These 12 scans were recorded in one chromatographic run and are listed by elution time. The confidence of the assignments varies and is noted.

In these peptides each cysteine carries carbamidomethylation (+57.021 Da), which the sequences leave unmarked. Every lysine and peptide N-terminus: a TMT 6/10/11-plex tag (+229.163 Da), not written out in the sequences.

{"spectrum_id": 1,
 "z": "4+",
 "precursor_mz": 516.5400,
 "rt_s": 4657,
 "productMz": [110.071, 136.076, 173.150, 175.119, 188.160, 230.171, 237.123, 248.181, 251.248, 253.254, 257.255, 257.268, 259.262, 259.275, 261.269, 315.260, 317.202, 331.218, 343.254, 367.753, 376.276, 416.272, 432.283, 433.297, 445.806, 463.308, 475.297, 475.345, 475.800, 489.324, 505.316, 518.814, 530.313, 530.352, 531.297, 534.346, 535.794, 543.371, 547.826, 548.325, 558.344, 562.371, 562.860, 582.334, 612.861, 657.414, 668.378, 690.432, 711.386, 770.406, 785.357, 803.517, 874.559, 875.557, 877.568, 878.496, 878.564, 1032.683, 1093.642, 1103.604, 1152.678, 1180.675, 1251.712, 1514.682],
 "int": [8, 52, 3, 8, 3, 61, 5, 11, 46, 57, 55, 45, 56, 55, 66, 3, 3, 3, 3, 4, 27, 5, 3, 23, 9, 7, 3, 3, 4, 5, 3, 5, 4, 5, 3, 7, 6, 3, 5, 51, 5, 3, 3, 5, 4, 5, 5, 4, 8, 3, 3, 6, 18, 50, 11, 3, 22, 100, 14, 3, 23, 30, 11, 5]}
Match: KFQSSGSATYN[+0.9840]GK, 0.80
Fragment annotation:
y1	376.28
y2	433.30
y3	548.33
y4	711.39
b2++	367.75
b4++	475.30
b5++	518.81
b6	1093.64
b7	1180.68
b8	1251.71
y2-NH3	416.27
y3-H2O	530.31
y3-NH3	531.30
a7	1152.68
immonium Y	136.08
intact tag	230.17

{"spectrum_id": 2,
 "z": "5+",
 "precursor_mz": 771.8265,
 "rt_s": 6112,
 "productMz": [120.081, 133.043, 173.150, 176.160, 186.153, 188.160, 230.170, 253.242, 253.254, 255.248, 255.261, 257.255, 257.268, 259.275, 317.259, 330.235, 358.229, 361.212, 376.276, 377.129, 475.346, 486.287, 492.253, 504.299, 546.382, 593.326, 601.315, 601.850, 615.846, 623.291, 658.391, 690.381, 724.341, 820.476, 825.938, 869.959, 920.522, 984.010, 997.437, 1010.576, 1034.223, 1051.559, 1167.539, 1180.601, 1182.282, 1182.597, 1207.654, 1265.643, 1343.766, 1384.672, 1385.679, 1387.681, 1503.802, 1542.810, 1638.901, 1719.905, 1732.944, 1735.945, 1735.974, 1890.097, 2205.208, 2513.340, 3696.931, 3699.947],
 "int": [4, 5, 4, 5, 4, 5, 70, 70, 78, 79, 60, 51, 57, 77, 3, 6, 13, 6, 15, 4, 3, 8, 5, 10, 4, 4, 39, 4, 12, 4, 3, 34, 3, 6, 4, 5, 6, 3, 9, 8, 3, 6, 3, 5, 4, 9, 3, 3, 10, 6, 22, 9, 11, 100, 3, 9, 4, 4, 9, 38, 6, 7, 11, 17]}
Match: QQN[+0.9840]GKSQICFSVEPVKECKPGCK, 0.99
Fragment annotation:
y1	376.28
y3	593.33
y4	690.38
y10	1890.10
b1	358.23
b2	486.29
b3	601.32
b7++	615.85
b8	1343.77
b9	1503.80
b10++	825.94
a1	330.24
immonium F	120.08
immonium C(cam)	133.04
intact tag	230.17

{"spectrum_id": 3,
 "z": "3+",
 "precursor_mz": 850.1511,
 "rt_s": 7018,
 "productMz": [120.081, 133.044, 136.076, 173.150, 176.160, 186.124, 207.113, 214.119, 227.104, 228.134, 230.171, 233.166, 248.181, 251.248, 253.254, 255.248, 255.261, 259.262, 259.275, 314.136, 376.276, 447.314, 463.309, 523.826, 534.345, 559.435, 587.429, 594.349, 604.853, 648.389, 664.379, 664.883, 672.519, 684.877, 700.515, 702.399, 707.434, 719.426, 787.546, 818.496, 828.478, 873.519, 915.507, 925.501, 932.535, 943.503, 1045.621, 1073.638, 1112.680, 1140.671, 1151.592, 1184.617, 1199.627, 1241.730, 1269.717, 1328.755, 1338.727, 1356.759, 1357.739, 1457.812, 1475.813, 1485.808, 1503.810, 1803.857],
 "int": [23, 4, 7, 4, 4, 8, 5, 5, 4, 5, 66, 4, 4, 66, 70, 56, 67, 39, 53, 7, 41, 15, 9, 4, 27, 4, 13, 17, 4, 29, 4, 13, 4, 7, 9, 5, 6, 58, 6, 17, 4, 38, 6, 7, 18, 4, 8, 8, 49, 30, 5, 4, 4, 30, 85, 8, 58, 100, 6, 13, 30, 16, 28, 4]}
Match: KISQN[-17.0265]GAESFINVANSAK, 0.40; or KISQ[-17.0265]NGAESFINVANSAK, 0.35
The site of the modification is ambiguous.
Fragment annotation for the first candidate:
y1	376.28
y2	447.31
y3	534.35
y4	648.39
y5	719.43
y6	818.50
y7	932.54
y8	1045.62
b1	587.43
b2	700.52
b3	787.55
b7	1140.67
b8	1269.72
b9	1356.76
b10	1503.81
b13++	915.51
y5-NH3	702.40
b9-H2O	1338.73
b10-H2O	1485.81
a1	559.44
a2	672.52
a7	1112.68
a8	1241.73
a9	1328.76
internal NV-CO	186.12
internal NV	214.12
internal IN	228.13
immonium F	120.08
intact tag	230.17

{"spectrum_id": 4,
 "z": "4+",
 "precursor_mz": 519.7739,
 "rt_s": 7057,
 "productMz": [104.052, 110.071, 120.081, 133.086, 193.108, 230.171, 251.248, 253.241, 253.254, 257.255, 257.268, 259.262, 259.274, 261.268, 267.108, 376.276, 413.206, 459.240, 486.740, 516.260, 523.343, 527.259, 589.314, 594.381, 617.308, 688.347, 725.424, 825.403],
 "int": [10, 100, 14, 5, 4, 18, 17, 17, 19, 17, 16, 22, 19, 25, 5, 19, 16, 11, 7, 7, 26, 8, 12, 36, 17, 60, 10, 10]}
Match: NN[+0.9840]GTAHFLEHMAFK, 0.85; or N[+0.9840]NGTAHFLEHMAFK, 0.10
The site of the modification is ambiguous.
Fragment annotation for the first candidate:
y1	376.28
y2	523.34
y3	594.38
y4	725.42
b2	459.24
b3	516.26
b4	617.31
b5	688.35
b6	825.40
b6++	413.21
b7++	486.74
a4	589.31
internal EH	267.11
internal HFLE	527.26
immonium M	104.05
immonium H	110.07
immonium F	120.08
intact tag	230.17

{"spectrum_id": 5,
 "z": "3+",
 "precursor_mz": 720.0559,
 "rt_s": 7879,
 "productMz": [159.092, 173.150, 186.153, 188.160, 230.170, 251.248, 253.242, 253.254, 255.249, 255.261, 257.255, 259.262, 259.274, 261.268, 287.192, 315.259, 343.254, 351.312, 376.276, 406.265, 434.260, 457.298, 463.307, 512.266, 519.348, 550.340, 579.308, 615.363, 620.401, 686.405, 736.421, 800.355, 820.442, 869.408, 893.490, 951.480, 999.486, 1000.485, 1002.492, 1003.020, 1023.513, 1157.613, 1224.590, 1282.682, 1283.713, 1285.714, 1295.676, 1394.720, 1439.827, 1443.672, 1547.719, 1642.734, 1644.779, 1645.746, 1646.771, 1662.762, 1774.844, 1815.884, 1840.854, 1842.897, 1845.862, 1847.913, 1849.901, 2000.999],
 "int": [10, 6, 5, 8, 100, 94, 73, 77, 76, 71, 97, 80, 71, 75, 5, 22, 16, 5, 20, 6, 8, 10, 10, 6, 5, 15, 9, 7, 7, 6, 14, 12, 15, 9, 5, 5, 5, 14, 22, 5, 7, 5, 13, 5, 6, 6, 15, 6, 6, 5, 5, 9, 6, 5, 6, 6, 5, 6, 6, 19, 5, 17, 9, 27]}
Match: LNTGASIDSNVVWSSK plus a sodium ion in place of a proton (+21.982 Da), site not determined, 0.40
Fragment annotation:
y1	376.28
y2	463.31
y3	550.34
y4	736.42
y15	1815.88
b1	343.25
b2	457.30
b4	615.36
b5	686.41
b8	1023.51
b10	1224.59
a1	315.26
immonium W	159.09
intact tag	230.17

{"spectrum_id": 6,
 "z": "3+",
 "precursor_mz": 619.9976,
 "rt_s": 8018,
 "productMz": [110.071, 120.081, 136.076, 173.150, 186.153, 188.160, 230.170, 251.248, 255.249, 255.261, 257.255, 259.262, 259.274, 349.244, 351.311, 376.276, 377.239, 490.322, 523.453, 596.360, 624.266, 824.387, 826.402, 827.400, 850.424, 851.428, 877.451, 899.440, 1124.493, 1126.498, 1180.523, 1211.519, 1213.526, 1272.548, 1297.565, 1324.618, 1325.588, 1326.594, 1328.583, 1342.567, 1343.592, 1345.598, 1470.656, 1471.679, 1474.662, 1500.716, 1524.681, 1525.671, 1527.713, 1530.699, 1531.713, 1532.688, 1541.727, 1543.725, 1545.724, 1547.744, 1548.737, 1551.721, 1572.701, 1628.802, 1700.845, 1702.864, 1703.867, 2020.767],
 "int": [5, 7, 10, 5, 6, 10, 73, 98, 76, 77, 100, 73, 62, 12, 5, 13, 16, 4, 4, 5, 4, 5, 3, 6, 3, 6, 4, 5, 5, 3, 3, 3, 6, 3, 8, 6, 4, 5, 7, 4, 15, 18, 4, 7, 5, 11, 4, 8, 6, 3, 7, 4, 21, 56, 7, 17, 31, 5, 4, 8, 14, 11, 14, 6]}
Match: FLSNGELSYGYK + a sodium ion in place of a proton (+21.982 Da) (site open), 0.30
Fragment annotation:
y1	376.28
y3	596.36
b1	377.24
b2	490.32
b6	899.44
a1	349.24
immonium F	120.08
immonium Y	136.08
intact tag	230.17

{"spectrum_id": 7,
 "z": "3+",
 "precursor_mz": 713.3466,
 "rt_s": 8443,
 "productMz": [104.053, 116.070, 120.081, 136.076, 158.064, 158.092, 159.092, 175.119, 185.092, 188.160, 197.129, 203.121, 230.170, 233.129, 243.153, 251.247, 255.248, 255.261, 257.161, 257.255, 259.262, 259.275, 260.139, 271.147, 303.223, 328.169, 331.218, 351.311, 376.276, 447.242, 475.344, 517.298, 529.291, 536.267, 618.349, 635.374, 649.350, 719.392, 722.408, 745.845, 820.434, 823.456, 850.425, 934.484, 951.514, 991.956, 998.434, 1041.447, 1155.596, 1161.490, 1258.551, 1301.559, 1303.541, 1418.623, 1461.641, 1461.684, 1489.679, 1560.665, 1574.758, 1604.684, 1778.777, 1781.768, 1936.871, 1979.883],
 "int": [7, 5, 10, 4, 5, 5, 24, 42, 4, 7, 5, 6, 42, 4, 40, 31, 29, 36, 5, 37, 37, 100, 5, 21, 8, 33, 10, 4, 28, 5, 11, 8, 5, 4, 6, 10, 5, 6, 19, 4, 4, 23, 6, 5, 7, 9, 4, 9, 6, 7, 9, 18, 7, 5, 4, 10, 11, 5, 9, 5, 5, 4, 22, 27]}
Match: TWTTTPYGESNLMMVR with a sodium ion in place of a proton (+21.982 Da); the site is not settled, 0.90
Fragment annotation:
y1	175.12
y3++	203.12
y4	536.27
y5	649.35
y7	850.43
b1	331.22
b2	517.30
b3	618.35
b4	719.39
b5	820.43
b11	1489.68
y1-NH3	158.09
y2-NH3	257.16
y9-NH3	1041.45
y11-NH3	1301.56
y14-NH3	1604.68
a1	303.22
a11	1461.68
immonium M	104.05
immonium Y	136.08
immonium W	159.09
intact tag	230.17

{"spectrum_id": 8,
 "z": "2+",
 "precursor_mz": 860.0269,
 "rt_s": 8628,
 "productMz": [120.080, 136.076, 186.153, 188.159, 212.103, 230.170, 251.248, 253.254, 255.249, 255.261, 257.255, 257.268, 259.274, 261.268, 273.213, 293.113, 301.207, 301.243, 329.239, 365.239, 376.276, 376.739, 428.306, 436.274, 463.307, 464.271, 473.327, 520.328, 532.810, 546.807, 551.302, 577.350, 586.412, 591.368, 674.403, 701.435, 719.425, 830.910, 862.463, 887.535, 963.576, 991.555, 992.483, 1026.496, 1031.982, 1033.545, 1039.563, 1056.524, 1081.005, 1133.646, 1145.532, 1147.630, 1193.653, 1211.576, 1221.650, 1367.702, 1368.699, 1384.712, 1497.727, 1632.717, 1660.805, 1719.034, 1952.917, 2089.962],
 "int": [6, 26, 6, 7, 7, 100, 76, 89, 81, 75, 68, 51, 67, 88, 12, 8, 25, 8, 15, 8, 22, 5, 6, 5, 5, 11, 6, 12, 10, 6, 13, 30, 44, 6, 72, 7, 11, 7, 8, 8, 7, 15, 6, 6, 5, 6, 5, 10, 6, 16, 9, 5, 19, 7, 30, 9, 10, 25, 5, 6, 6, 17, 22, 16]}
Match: VVYQLSVN[+0.9840]PLK, 0.90
Fragment annotation:
y1	376.28
y3	586.41
y4	701.44
y6	887.54
b1	329.24
b2	428.31
b3	591.37
b4	719.43
b8	1133.65
a1	301.24
prec	1719.03
immonium Y	136.08
intact tag	230.17

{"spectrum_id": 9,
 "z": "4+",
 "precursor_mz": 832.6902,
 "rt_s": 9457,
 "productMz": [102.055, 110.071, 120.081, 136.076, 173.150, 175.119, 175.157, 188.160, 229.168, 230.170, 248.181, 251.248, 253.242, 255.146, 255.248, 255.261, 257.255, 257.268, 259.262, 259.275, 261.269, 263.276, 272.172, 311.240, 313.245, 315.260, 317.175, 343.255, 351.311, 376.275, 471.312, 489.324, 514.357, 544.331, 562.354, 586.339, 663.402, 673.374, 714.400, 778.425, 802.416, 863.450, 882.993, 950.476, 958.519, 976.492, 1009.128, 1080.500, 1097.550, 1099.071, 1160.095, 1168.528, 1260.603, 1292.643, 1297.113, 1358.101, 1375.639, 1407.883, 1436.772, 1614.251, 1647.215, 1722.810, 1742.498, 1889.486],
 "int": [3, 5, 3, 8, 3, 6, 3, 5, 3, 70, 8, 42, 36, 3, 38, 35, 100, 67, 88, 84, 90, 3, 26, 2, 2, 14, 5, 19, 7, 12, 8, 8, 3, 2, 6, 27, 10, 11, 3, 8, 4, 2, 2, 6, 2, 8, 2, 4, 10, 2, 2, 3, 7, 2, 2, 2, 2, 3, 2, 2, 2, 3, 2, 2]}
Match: IQN[+0.9840]QFDKDFKDYFGDDTWK, 0.99
Fragment annotation:
y1	376.28
y2	562.35
y3	663.40
y4	778.43
y6	950.48
y7	1097.55
y8	1260.60
y9	1375.64
b1	343.26
b2	471.31
b3	586.34
b4	714.40
b6	976.49
a1	315.26
immonium F	120.08
immonium Y	136.08
intact tag	230.17

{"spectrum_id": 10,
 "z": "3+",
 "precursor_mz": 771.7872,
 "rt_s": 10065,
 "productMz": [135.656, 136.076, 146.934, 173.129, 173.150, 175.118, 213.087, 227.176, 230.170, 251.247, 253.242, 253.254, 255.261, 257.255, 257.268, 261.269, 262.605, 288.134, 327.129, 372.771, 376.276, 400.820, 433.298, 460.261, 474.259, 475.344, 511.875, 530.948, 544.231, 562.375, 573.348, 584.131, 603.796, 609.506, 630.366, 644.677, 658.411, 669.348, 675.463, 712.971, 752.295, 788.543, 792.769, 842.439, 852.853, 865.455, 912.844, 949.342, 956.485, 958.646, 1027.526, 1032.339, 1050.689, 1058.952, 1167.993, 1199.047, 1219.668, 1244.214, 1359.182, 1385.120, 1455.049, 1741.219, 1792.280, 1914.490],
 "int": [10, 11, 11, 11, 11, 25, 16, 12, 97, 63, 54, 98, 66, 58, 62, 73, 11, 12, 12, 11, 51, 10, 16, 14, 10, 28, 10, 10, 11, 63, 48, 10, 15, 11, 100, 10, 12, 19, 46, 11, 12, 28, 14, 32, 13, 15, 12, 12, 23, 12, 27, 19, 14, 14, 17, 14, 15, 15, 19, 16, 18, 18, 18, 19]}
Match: ETLGPN[+0.9840]NAQTVGLLLSVK, 0.90; or ETLGPNN[+0.9840]AQTVGLLLSVK, 0.05
The site of the modification is ambiguous.
Fragment annotation for the first candidate:
y1	376.28
y2	475.34
y3	562.38
y4	675.46
y5	788.54
y7	958.65
b2	460.26
b3	573.35
b4	630.37
b6	842.44
b7	956.49
b8	1027.53
internal PN[+0.9840]N	327.13
intact tag	230.17

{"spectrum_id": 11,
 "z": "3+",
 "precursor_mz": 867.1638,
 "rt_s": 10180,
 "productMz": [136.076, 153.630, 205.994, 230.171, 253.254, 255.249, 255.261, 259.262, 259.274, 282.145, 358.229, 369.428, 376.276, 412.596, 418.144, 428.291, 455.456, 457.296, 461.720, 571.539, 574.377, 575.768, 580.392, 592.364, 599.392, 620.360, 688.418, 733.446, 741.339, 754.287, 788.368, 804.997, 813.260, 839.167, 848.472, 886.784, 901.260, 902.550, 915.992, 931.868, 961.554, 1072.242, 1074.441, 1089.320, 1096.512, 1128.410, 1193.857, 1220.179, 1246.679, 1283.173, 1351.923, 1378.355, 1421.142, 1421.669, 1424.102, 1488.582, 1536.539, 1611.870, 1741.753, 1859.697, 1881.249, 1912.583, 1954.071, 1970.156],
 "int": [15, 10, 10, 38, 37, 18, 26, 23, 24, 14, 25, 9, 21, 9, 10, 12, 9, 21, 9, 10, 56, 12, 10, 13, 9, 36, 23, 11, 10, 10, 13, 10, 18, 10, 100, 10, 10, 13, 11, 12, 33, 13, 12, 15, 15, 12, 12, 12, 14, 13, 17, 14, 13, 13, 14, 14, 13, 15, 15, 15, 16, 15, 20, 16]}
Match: QVYLDIIGDPPSGITINPTK, 0.99
Fragment annotation:
y1	376.28
y3	574.38
y4	688.42
y6	902.55
b1	358.23
b2	457.30
b3	620.36
b4	733.45
b5	848.47
b6	961.55
b9	1246.68
a3	592.36
internal PPS	282.15
immonium Y	136.08
intact tag	230.17

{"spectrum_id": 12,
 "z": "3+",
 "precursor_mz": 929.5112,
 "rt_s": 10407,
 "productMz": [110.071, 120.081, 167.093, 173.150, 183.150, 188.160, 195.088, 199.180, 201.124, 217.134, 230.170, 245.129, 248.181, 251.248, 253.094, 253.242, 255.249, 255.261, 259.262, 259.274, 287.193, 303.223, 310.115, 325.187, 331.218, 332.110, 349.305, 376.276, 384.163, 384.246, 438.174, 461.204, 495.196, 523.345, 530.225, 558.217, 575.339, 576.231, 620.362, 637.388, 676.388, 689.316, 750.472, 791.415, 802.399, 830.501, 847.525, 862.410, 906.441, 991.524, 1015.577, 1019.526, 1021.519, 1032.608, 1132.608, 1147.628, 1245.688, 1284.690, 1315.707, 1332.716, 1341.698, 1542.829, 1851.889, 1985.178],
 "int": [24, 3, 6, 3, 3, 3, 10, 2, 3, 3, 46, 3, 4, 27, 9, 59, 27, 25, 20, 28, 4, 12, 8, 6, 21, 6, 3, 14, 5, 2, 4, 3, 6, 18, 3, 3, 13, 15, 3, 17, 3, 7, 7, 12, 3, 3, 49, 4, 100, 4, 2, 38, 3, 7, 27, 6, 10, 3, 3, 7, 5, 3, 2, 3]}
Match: TPFTDDIILSIGHN[+0.9840]GQPLNFK, 0.99
Fragment annotation:
y1	376.28
y2	523.35
y3	637.39
y4	750.47
y5	847.53
y7	1032.61
y8	1147.63
y9	1284.69
b1	331.22
b3	575.34
b4	676.39
b5	791.42
b6	906.44
b7	1019.53
b8	1132.61
b9	1245.69
b10	1332.72
y3-NH3	620.36
y5-NH3	830.50
y7-NH3	1015.58
a1	303.22
a7	991.52
internal GH-CO	167.09
internal GH	195.09
internal LS	201.12
internal PF-CO	217.13
internal PF	245.13
internal HN[+0.9840]	253.09
internal GHN[+0.9840]	310.12
internal PLN	325.19
internal TDD	332.11
internal HN[+0.9840]GQ	438.17
internal PFTD	461.20
internal PFTDD	576.23
internal PFTDDI	689.32
immonium H	110.07
immonium F	120.08
intact tag	230.17

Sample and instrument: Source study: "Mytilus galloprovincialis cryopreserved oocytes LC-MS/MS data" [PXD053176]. Sample source (organism): Mytilus galloprovincialis. The study tests how two cryoprotectants, dimethyl sulfoxide and ethylene glycol, affect Mediterranean mussel oocytes, either alone with flash freezing or followed by monitored slow freezing, against seawater controls. Oocytes from four females were split into five treatments. The 20 samples were TMT-labelled and pooled, so each run holds a mix of conditions. Sample details: material: oocytes; multiplexed conditions: seawater control, DMSO 1.5 M, ethylene glycol 1.5 M, each cryoprotectant with flash freezing or monitored slow freezing; fraction: 6. Cleavage enzyme: trypsin. MS used: LTQ Orbitrap Elite.